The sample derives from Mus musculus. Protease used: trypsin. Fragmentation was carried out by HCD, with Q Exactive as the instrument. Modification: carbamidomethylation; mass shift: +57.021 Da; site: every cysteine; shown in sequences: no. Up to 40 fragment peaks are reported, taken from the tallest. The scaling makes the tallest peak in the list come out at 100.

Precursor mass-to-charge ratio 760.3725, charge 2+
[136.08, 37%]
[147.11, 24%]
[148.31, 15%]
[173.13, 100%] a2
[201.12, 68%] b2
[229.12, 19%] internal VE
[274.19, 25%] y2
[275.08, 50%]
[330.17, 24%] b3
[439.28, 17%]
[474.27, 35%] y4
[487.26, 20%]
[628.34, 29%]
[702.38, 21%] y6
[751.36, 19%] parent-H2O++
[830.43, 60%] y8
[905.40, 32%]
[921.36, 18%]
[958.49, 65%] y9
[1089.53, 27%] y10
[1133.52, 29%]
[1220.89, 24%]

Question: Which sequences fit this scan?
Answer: TVETMQGALDAEVR
Conf.: firm

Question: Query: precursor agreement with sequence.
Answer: Theoretical m/z = 760.3747, thus error = -2.9 ppm.

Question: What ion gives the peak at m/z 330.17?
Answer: The peak at m/z 330.17 belongs to b3, i.e. the first 3 residues (TVE), charge 1+.

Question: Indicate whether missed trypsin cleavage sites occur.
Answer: None.